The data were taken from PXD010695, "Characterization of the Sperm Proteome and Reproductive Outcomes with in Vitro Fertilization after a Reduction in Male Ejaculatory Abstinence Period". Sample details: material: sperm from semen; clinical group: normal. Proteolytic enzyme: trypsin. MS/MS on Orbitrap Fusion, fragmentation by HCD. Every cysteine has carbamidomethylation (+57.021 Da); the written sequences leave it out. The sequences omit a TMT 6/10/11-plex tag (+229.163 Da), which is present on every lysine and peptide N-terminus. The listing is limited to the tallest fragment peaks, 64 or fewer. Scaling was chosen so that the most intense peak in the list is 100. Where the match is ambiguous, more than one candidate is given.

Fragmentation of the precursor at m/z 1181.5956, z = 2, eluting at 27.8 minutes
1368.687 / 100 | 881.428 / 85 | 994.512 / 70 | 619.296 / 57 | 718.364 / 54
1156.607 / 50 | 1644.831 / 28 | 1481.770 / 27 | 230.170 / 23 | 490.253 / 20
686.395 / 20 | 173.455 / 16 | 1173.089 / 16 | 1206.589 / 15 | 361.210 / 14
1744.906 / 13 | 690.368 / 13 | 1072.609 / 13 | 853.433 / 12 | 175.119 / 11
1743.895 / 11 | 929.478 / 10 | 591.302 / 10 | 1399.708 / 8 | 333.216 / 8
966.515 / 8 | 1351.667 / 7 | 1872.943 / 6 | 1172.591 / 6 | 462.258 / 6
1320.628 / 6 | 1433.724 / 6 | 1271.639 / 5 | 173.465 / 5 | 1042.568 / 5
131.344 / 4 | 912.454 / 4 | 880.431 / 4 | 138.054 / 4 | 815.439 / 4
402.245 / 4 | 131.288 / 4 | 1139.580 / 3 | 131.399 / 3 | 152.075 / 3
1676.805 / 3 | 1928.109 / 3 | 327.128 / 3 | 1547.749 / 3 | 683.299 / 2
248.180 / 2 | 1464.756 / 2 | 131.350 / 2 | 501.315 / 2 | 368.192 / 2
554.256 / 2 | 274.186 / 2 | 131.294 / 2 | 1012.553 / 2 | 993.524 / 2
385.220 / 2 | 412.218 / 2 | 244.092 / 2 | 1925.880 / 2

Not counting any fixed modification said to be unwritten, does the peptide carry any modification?
None.

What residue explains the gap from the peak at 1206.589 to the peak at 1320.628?
The difference is 114.039, which corresponds to asparagine (N), residue mass 114.043.

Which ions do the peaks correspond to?
175.119 y1 +R
274.186 y2 +V
402.245 y3 +Q
501.315 y4 +V
686.395 y6 +GQ
815.439 y7 +E
929.478 y8 +N
1042.568 y9 +I
1156.607 y10 +N
1271.639 y11 +D
1368.687 y12 +P
1481.770 y13 +L
1644.831 y14 +Y
1743.895 y15 +V
1872.943 y16 +E
361.210 b1 +M
490.253 b2 +E
619.296 b3 +E
718.364 b4 +V
881.428 b5 +Y
994.512 b6 +L
1206.589 b8 +PD
1320.628 b9 +N
1433.724 b10 +I
1547.749 b11 +N
1676.805 b12 +E
385.220 y3-NH3
912.454 y8-NH3
1139.580 y10-NH3
1351.667 y12-NH3
1464.756 y13-NH3
333.216 a1
462.258 a2
591.302 a3
690.368 a4
853.433 a5
966.515 a6
1172.591 parent-H2O(2+)
1173.089 parent-NH3(2+)
244.092 int NE
327.128 int PDN
554.256 int PDNIN
683.299 int PDNINE
230.170 whole tag
1744.906 y15 isotope

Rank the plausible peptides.
MEEVYLPDNINEGQVQVR
Confidence: 99%

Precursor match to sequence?
The m/z calculates to 1181.5992, so the error is -3.0 ppm.